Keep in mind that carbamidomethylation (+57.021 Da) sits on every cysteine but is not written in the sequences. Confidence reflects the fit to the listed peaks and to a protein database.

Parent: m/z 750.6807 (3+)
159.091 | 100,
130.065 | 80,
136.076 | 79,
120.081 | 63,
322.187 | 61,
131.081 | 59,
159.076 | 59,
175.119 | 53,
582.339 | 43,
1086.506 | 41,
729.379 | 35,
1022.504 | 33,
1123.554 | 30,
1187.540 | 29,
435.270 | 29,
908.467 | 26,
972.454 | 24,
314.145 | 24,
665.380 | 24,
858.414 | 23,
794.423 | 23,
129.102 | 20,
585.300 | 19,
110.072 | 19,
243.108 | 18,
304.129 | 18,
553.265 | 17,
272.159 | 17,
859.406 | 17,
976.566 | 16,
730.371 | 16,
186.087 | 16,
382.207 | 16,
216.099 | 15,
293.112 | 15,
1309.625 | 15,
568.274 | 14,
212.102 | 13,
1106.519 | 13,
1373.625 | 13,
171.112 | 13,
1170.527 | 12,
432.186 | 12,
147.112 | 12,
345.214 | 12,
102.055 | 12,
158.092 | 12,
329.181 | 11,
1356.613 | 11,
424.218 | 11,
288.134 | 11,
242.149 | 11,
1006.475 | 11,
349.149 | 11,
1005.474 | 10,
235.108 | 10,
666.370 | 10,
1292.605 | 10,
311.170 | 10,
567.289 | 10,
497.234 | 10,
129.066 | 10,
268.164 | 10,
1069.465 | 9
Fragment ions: [(175.119, "y1"), (322.187, "y2"), (435.270, "y3"), (582.339, "y4"), (729.379, "y5"), (858.414, "y6"), (972.454, "y7"), (1086.506, "y8"), (1187.540, "y9"), (1373.625, "y10"), (159.076, "b2"), (272.159, "b3"), (329.181, "b4"), (585.300, "b7"), (158.092, "y1-NH3"), (665.380, "y5-CH4SO"), (794.423, "y6-CH4SO"), (1022.504, "y8-CH4SO"), (1069.465, "y8-NH3"), (1123.554, "y9-CH4SO"), (1170.527, "y9-NH3"), (1309.625, "y10-CH4SO"), (1356.613, "y10-NH3"), (311.170, "b4-H2O"), (382.207, "b5-H2O"), (497.234, "b6-NH3"), (567.289, "b7-H2O"), (568.274, "b7-NH3"), (131.081, "a2"), (129.066, "int GA"), (171.112, "int LG"), (186.087, "int AN"), (216.099, "int TN"), (235.108, "int AY"), (242.149, "int ALG"), (243.108, "int GAN"), (288.134, "int WT"), (293.112, "int YE"), (314.145, "int GANA"), (349.149, "int NAY"), (102.055, "Imm-E"), (120.081, "Imm-F"), (136.076, "Imm-Y"), (159.091, "Imm-W")]
First choice: SALGANAYEWTNNEM[Oxidation]FLFR
Assignment confidence: near certain, 99%
Formula: C101H144N26O31S; Cleavages seen: 14 of 18; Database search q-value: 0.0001; Species: Mus musculus; Neutral mass: 2249.020 Da; Residues the ladder does not order: S1-A2, A5-A7, Y8-E9

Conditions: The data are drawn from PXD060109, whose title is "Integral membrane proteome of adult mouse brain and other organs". Species sampled: Mus musculus. Recorded for this sample: genotype: wild type; material: intestine; extract: integral membrane fraction (carbonate-extracted); time: adult. The sample was digested using trypsin.